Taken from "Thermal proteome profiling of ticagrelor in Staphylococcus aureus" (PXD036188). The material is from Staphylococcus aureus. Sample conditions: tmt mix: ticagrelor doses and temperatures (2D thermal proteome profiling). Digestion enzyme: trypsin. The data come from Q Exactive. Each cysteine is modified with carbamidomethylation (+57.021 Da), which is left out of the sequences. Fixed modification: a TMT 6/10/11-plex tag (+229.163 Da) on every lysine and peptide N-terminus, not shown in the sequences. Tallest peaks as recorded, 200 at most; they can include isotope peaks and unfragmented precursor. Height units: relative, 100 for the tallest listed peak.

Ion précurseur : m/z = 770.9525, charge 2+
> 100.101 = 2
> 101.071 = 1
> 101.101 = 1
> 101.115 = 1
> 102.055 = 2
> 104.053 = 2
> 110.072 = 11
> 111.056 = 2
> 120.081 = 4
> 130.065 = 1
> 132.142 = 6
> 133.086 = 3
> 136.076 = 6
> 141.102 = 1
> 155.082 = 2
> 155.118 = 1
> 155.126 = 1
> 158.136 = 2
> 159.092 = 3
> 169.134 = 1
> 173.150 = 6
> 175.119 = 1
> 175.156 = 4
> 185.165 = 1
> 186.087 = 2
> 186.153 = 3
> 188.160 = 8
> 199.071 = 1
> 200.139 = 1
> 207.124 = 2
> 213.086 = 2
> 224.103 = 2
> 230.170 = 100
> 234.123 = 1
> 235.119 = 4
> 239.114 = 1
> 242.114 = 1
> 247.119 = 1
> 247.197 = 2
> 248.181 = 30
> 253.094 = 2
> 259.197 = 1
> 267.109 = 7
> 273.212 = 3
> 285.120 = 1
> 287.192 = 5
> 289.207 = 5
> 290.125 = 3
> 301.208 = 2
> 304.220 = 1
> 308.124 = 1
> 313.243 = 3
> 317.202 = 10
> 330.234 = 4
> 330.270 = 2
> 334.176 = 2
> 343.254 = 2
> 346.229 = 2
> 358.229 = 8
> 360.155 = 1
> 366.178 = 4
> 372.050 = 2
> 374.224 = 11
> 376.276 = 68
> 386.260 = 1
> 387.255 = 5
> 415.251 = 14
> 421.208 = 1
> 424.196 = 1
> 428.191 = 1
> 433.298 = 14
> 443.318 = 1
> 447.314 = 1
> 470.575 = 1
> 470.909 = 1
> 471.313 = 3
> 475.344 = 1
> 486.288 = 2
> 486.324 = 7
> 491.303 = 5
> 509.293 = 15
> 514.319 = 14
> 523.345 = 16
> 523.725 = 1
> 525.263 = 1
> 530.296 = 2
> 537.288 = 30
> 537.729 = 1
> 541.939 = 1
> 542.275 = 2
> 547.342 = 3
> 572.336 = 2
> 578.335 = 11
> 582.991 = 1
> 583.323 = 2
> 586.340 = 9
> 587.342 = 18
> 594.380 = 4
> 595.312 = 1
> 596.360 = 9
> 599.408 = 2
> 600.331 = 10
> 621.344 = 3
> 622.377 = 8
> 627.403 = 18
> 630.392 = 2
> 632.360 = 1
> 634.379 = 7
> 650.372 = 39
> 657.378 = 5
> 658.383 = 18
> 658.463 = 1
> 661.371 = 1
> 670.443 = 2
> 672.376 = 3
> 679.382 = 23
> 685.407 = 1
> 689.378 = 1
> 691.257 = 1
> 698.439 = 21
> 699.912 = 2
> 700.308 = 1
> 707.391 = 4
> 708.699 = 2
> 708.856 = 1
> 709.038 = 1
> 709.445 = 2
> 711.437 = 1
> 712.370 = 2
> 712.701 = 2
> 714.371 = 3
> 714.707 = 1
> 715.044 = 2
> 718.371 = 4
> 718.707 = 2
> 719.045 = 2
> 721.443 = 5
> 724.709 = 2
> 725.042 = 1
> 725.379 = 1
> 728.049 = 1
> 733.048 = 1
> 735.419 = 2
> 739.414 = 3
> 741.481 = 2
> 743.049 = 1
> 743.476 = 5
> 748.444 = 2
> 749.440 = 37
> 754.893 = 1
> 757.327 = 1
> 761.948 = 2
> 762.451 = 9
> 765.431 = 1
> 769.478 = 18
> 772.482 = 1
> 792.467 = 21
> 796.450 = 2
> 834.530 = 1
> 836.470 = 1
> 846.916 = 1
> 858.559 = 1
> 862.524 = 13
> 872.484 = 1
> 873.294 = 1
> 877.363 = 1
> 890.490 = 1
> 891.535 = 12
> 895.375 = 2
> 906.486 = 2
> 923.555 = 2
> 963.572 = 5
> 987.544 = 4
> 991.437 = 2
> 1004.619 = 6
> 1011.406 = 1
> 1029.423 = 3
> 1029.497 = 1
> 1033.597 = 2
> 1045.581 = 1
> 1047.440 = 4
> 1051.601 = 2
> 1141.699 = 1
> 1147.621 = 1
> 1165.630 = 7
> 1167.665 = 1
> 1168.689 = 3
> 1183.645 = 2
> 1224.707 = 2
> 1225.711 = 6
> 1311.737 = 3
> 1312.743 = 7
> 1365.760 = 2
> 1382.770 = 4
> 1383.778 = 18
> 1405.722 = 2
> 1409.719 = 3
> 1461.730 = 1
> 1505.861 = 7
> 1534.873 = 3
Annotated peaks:
230.170	tag ion
376.276	y1
650.372	b4
749.440	b5
537.288	b3
679.382	y4
792.467	y5
509.293	a3
862.524	b6
891.535	y6
374.224	b2
578.335	y3
317.202	b1
622.377	a4
1165.630	b9
1004.619	y7
136.076	imm. Y
491.303	y2
289.207	a1
963.572	b7
721.443	a5
334.176	internal GYL
1224.707	y9
761.948	prec-H2O²⁺
346.229	a2
834.530	a6
661.371	y4-H2O
1147.621	b9-H2O
632.360	b4-H2O
Putative peptide: SGYLVITSDK (99%)
Calculated monoisotopic mass: 1539.8914 Da; Precursor mass error: -0.6 ppm; Bonds covered: 9 of 9; Residues whose order the peaks leave open: none